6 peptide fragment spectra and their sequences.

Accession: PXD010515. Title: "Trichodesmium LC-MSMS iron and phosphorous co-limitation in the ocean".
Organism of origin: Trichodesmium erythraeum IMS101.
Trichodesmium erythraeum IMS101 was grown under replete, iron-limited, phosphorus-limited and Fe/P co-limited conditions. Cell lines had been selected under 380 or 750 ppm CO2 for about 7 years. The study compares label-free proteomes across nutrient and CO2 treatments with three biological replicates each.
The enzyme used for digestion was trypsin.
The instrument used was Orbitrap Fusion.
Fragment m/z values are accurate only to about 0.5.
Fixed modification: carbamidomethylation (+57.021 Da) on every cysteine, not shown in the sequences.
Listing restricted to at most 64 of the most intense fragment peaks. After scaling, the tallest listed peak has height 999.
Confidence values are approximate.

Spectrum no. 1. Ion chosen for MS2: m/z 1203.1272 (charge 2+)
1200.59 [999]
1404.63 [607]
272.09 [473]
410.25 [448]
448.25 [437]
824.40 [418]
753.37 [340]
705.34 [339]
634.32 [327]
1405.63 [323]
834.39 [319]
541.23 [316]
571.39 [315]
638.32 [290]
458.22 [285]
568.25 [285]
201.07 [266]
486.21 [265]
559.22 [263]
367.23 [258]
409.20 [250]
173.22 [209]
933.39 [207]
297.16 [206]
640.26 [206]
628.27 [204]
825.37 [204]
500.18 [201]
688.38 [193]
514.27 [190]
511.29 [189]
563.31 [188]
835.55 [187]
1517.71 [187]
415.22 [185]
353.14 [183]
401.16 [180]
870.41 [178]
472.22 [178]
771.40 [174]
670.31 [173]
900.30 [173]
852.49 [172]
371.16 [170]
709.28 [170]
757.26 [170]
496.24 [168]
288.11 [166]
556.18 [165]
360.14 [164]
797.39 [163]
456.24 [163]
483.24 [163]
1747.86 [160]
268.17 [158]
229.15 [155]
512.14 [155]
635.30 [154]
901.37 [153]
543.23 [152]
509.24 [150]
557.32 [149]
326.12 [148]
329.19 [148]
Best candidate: SIAVGMVETLGFPAVVEAADAMVK [99%]
Modifications: none | Bonds covered: 14 of 23 | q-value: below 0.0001 | Protein's organism: Trichodesmium erythraeum | Neutral mass: 2404.240 Da
Annotated peaks:
1200.59 [999] y12
1404.63 [607] y14
272.09 [473] b3
410.25 [448] b5-H2O
448.25 [437] y4
824.40 [418] ?
753.37 [340] ?
705.34 [339] y7
634.32 [327] y6
1405.63 [323] y14 M+1
834.39 [319] y8
541.23 [316] b6-H2O
571.39 [315] ?
638.32 [290] ?
458.22 [285] ?
568.25 [285] ?
201.07 [266] b2
486.21 [265] ?
559.22 [263] b6
367.23 [258] ?
409.20 [250] ?
173.22 [209] a2
933.39 [207] y9
297.16 [206] ?
640.26 [206] b7-H2O
628.27 [204] ?
825.37 [204] ?
500.18 [201] ?
688.38 [193] y7-NH3
514.27 [190] ?
511.29 [189] ?
563.31 [188] y5
835.55 [187] y8 M+1
1517.71 [187] y15
415.22 [185] ?
353.14 [183] b4-H2O
401.16 [180] ?
870.41 [178] b9-H2O
472.22 [178] ?
771.40 [174] ?
670.31 [173] ?
900.30 [173] ?
852.49 [172] ?
371.16 [170] b4
709.28 [170] ?
757.26 [170] ?
496.24 [168] ?
288.11 [166] ?
556.18 [165] ?
360.14 [164] y3-NH3
797.39 [163] ?
456.24 [163] ?
483.24 [163] ?
1747.86 [160] y17
268.17 [158] ?
229.15 [155] y2-NH3
512.14 [155] ?
635.30 [154] y6 M+1
901.37 [153] ?
543.23 [152] ?
509.24 [150] ?
557.32 [149] ?
326.12 [148] ?
329.19 [148] ?

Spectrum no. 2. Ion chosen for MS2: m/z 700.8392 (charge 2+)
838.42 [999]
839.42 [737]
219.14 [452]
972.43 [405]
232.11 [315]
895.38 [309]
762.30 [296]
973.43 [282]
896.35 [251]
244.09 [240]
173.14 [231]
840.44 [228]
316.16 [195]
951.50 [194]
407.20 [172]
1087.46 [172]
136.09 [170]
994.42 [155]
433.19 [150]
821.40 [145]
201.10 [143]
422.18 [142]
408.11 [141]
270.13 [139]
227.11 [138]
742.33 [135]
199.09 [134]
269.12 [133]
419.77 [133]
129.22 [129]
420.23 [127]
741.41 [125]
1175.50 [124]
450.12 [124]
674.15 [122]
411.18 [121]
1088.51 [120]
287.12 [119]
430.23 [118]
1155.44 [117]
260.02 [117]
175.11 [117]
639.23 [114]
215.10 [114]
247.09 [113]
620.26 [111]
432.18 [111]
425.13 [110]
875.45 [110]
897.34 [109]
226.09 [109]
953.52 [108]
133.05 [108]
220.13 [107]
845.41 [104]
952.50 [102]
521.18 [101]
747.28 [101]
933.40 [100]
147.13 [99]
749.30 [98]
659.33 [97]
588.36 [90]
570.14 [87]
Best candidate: FVCVGSICAYPK [99%]
Modifications: only the fixed ones | Bonds covered: 5 of 11 | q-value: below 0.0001 | Protein's organism: Trichodesmium erythraeum | Neutral mass: 1399.664 Da
Annotated peaks:
838.42 [999] y7
839.42 [737] ?
219.14 [452] a2
972.43 [405] ?
232.11 [315] ?
895.38 [309] y8
762.30 [296] ?
973.43 [282] ?
896.35 [251] ?
244.09 [240] y2
173.14 [231] ?
840.44 [228] ?
316.16 [195] ?
951.50 [194] ?
407.20 [172] y3 or b3
1087.46 [172] ?
136.09 [170] Imm-Y
994.42 [155] b9 or y9
433.19 [150] ?
821.40 [145] y7-NH3
201.10 [143] ?
422.18 [142] ?
408.11 [141] ?
270.13 [139] ?
227.11 [138] y2-NH3
742.33 [135] ?
199.09 [134] ?
269.12 [133] ?
419.77 [133] y7 2+
129.22 [129] ?
420.23 [127] ?
741.41 [125] ?
1175.50 [124] ?
450.12 [124] ?
674.15 [122] ?
411.18 [121] ?
1088.51 [120] ?
287.12 [119] ?
430.23 [118] ?
1155.44 [117] ?
260.02 [117] ?
175.11 [117] ?
639.23 [114] ?
215.10 [114] ?
247.09 [113] b2
620.26 [111] y5-H2O
432.18 [111] ?
425.13 [110] ?
875.45 [110] ?
897.34 [109] ?
226.09 [109] y2-H2O
953.52 [108] ?
133.05 [108] ?
220.13 [107] ?
845.41 [104] ?
952.50 [102] ?
521.18 [101] ?
747.28 [101] ?
933.40 [100] ?
147.13 [99] y1
749.30 [98] ?
659.33 [97] ?
588.36 [90] ?
570.14 [87] ?

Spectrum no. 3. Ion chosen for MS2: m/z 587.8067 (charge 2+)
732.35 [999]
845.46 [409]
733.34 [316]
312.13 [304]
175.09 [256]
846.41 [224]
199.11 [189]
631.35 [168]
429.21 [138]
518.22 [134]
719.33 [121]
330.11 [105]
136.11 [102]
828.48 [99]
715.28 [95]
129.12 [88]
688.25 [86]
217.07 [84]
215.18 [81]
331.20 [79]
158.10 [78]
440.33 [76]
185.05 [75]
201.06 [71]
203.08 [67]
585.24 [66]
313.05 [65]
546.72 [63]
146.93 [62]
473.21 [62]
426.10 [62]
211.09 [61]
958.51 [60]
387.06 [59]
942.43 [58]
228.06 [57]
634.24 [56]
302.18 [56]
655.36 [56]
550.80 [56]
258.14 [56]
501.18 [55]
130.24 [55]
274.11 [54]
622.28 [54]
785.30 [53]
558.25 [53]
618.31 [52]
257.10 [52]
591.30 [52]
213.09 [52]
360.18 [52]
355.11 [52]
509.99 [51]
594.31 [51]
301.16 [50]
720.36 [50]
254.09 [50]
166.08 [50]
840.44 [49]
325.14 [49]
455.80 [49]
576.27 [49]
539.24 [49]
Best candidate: DTLITINNDR [99%]
Modifications: none | Bonds covered: 6 of 9 | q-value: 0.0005 | Protein's organism: Trichodesmium erythraeum | Neutral mass: 1173.599 Da
Annotated peaks:
732.35 [999] y6
845.46 [409] y7
733.34 [316] y6 M+1
312.13 [304] b3-H2O
175.09 [256] y1
846.41 [224] y7 M+1
199.11 [189] b2-H2O
631.35 [168] y5
429.21 [138] ?
518.22 [134] y4
719.33 [121] ?
330.11 [105] b3
136.11 [102] ?
828.48 [99] y7-NH3
715.28 [95] y6-NH3
129.12 [88] ?
688.25 [86] ?
217.07 [84] b2
215.18 [81] ?
331.20 [79] ?
158.10 [78] y1-NH3
440.33 [76] ?
185.05 [75] ?
201.06 [71] ?
203.08 [67] ?
585.24 [66] ?
313.05 [65] ?
546.72 [63] ?
146.93 [62] ?
473.21 [62] ?
426.10 [62] ?
211.09 [61] ?
958.51 [60] y8
387.06 [59] ?
942.43 [58] ?
228.06 [57] ?
634.24 [56] ?
302.18 [56] a3
655.36 [56] ?
550.80 [56] ?
258.14 [56] ?
501.18 [55] y4-NH3
130.24 [55] ?
274.11 [54] ?
622.28 [54] ?
785.30 [53] ?
558.25 [53] ?
618.31 [52] ?
257.10 [52] ?
591.30 [52] ?
213.09 [52] ?
360.18 [52] ?
355.11 [52] ?
509.99 [51] ?
594.31 [51] ?
301.16 [50] ?
720.36 [50] ?
254.09 [50] ?
166.08 [50] ?
840.44 [49] ?
325.14 [49] ?
455.80 [49] ?
576.27 [49] ?
539.24 [49] ?

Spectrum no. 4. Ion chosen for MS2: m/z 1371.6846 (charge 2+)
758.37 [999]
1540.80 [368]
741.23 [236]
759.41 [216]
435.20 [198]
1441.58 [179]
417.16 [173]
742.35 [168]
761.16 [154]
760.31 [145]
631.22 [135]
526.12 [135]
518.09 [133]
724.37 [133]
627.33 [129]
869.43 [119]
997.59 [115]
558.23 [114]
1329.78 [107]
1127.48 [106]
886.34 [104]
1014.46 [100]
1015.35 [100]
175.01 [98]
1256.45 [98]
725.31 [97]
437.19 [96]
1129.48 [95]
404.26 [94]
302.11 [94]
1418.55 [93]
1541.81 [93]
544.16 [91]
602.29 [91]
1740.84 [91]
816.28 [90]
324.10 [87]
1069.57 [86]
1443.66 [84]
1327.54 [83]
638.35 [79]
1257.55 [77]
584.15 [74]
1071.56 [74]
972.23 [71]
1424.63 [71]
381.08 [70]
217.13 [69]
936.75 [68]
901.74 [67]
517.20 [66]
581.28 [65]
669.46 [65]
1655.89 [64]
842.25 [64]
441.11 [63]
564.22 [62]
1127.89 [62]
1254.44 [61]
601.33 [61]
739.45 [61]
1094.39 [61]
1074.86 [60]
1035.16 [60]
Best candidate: EITDWDLESIVNAEIQQPPELFR [99%]
Modifications: none | Bonds covered: 12 of 22 | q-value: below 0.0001 | Protein's organism: Trichodesmium erythraeum | Neutral mass: 2741.355 Da
Annotated peaks:
758.37 [999] y6
1540.80 [368] y13
741.23 [236] y6-NH3
759.41 [216] y6 M+1
435.20 [198] y3
1441.58 [179] y12
417.16 [173] y3-H2O
742.35 [168] ?
761.16 [154] ?
760.31 [145] ?
631.22 [135] ?
526.12 [135] ?
518.09 [133] ?
724.37 [133] ?
627.33 [129] b5-H2O
869.43 [119] y7-NH3
997.59 [115] ?
558.23 [114] ?
1329.78 [107] ?
1127.48 [106] y9
886.34 [104] y7
1014.46 [100] y8
1015.35 [100] ?
175.01 [98] y1
1256.45 [98] y10
725.31 [97] ?
437.19 [96] ?
1129.48 [95] ?
404.26 [94] ?
302.11 [94] ?
1418.55 [93] ?
1541.81 [93] y13 M+1
544.16 [91] ?
602.29 [91] ?
1740.84 [91] y15
816.28 [90] ?
324.10 [87] ?
1069.57 [86] ?
1443.66 [84] ?
1327.54 [83] y11
638.35 [79] ?
1257.55 [77] y10 M+1
584.15 [74] ?
1071.56 [74] b9-H2O
972.23 [71] ?
1424.63 [71] y12-NH3
381.08 [70] ?
217.13 [69] ?
936.75 [68] ?
901.74 [67] ?
517.20 [66] ?
581.28 [65] ?
669.46 [65] ?
1655.89 [64] ?
842.25 [64] ?
441.11 [63] b4-H2O
564.22 [62] y4
1127.89 [62] ?
1254.44 [61] ?
601.33 [61] ?
739.45 [61] ?
1094.39 [61] ?
1074.86 [60] ?
1035.16 [60] ?

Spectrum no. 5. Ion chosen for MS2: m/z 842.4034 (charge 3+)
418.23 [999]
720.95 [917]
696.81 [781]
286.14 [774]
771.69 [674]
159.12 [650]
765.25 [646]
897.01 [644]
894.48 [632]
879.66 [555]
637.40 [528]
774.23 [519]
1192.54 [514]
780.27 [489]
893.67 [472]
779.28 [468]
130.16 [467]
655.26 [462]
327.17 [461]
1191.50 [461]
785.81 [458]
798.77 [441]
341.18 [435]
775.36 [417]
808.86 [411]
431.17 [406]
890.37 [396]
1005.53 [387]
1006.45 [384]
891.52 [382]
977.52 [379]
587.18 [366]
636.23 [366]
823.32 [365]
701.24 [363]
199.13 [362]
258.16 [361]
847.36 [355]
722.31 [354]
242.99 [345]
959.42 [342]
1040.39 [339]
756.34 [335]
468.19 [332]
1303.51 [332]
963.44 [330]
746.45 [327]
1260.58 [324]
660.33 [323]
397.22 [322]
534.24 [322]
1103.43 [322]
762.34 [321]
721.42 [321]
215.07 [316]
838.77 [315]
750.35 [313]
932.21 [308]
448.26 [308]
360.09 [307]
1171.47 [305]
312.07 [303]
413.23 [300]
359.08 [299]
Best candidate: LASGWGYEVEIEGETEDIETGLK [90%]
Modifications: none | Bonds covered: 8 of 22 | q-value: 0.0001 | Protein's organism: Trichodesmium erythraeum | Neutral mass: 2524.188 Da
Annotated peaks:
418.23 [999] y4
720.95 [917] ?
696.81 [781] b13 2+
286.14 [774] ?
771.69 [674] ?
159.12 [650] Imm-W
765.25 [646] ?
897.01 [644] ?
894.48 [632] ?
879.66 [555] ?
637.40 [528] ?
774.23 [519] ?
1192.54 [514] ?
780.27 [489] ?
893.67 [472] ?
779.28 [468] ?
130.16 [467] ?
655.26 [462] ?
327.17 [461] ?
1191.50 [461] y11
785.81 [458] ?
798.77 [441] ?
341.18 [435] ?
775.36 [417] ?
808.86 [411] ?
431.17 [406] ?
890.37 [396] ?
1005.53 [387] y9
1006.45 [384] ?
891.52 [382] ?
977.52 [379] y17 2+
587.18 [366] ?
636.23 [366] ?
823.32 [365] ?
701.24 [363] ?
199.13 [362] ?
258.16 [361] ?
847.36 [355] ?
722.31 [354] ?
242.99 [345] ?
959.42 [342] ?
1040.39 [339] ?
756.34 [335] ?
468.19 [332] ?
1303.51 [332] ?
963.44 [330] b9
746.45 [327] ?
1260.58 [324] ?
660.33 [323] y6
397.22 [322] ?
534.24 [322] ?
1103.43 [322] ?
762.34 [321] ?
721.42 [321] ?
215.07 [316] ?
838.77 [315] ?
750.35 [313] ?
932.21 [308] ?
448.26 [308] ?
360.09 [307] ?
1171.47 [305] y21 2+
312.07 [303] ?
413.23 [300] ?
359.08 [299] ?

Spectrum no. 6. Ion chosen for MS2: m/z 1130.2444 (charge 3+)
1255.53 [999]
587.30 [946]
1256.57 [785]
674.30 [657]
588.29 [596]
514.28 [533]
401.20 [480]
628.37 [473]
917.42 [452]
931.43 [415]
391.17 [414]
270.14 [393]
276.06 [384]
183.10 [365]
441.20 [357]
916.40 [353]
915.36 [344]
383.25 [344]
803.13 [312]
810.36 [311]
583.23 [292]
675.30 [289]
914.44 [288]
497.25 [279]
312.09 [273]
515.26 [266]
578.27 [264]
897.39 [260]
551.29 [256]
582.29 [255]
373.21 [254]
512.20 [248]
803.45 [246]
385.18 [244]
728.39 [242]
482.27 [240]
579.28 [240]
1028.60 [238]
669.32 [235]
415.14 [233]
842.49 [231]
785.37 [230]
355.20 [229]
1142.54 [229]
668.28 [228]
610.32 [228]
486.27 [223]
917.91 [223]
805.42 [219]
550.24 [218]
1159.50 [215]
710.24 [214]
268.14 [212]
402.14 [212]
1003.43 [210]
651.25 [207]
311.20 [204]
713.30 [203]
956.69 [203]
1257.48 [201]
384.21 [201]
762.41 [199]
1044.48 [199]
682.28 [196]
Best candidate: LSSLISQADLLVNTTPIGM(+15.99)YPNIQESPVDEK [90%]
Modifications: oxidation on M19 | Bonds covered: 13 of 30 | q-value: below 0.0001 | Protein's organism: Trichodesmium erythraeum | Neutral mass: 3387.711 Da
Annotated peaks:
1255.53 [999] y11
587.30 [946] y5
1256.57 [785] y11 M+1
674.30 [657] y6
588.29 [596] ?
514.28 [533] b5
401.20 [480] b4
628.37 [473] y11 2+
917.42 [452] y16 2+
931.43 [415] y8
391.17 [414] y3
270.14 [393] b3-H2O
276.06 [384] y2
183.10 [365] b2-H2O
441.20 [357] ?
916.40 [353] ?
915.36 [344] b9
383.25 [344] ?
803.13 [312] ?
810.36 [311] ?
583.23 [292] b6-H2O
675.30 [289] y6 M+1
914.44 [288] ?
497.25 [279] ?
312.09 [273] ?
515.26 [266] ?
578.27 [264] ?
897.39 [260] b9-H2O
551.29 [256] ?
582.29 [255] ?
373.21 [254] a4 or y3-H2O
512.20 [248] ?
803.45 [246] y7
385.18 [244] ?
728.39 [242] ?
482.27 [240] ?
579.28 [240] ?
1028.60 [238] b10
669.32 [235] ?
415.14 [233] ?
842.49 [231] ?
785.37 [230] y7-H2O
355.20 [229] ?
1142.54 [229] ?
668.28 [228] ?
610.32 [228] ?
486.27 [223] a5
917.91 [223] ?
805.42 [219] ?
550.24 [218] ?
1159.50 [215] ?
710.24 [214] ?
268.14 [212] ?
402.14 [212] ?
1003.43 [210] ?
651.25 [207] ?
311.20 [204] ?
713.30 [203] ?
956.69 [203] ?
1257.48 [201] ?
384.21 [201] ?
762.41 [199] ?
1044.48 [199] y9
682.28 [196] ?